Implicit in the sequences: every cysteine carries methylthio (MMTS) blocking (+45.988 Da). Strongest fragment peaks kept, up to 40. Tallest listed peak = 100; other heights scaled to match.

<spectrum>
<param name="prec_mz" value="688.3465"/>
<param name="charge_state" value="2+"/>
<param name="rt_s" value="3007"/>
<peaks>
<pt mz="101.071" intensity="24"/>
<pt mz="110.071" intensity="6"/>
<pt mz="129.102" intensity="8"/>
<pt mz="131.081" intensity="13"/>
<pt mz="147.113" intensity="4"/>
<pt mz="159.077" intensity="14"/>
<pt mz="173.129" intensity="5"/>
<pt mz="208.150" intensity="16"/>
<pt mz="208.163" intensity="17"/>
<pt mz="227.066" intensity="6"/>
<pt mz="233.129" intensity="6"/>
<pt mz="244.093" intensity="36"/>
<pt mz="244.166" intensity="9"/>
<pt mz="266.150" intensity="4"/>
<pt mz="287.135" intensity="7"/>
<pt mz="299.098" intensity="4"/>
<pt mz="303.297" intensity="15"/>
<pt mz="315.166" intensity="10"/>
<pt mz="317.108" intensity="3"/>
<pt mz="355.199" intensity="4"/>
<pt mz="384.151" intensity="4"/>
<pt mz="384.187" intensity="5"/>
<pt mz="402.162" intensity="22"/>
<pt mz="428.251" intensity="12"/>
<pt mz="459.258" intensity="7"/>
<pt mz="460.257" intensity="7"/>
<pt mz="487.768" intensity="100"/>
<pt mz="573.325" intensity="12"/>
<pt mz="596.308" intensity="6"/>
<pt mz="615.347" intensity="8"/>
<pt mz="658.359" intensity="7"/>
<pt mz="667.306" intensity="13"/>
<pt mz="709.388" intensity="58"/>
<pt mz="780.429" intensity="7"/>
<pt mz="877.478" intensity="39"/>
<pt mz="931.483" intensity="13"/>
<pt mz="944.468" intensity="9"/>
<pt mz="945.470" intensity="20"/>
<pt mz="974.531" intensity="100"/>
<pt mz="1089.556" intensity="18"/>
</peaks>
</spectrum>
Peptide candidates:
1. SAQDPPAPPSPSPK | very high, 99%
Molecular formula: C60H94N16O21 | Monoisotopic mass: 1374.6779 Da | Precursor error: +0.4 ppm | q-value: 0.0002 | Neutral mass: 1374.678 Da | Order not fixed by the main ion series: S1-A2, P8-S10, P11-S12
Marked peaks:
y10(2+): 487.768
y10: 974.531
y7: 709.388
y9: 877.478
internal QD: 244.093
Q immonium: 101.071
b4: 402.162
y11: 1089.556
b2: 159.077
b7: 667.306
a2: 131.081
y4: 428.251
y2: 244.166
y1-H2O: 129.102
b3: 287.135
internal PPAPP: 460.257
y8: 780.429
y7(2+): 355.199
internal PPA: 266.150
y1: 147.113
b4-H2O: 384.151

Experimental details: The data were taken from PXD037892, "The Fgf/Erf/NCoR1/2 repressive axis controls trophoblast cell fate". The sample is from Mus musculus. The sample: strain: TSGFP trophoblast stem cell line; material: trophoblast stem cells; genotype: Tbl1x-3xFlag overexpression; treatment: PD0325901; dose: 3 µM; extract: anti-FLAG co-immunoprecipitation of nuclear extract, on-bead digest; method: Q Exactive HF. The digesting enzyme was trypsin. The spectra were recorded with HCD fragmentation.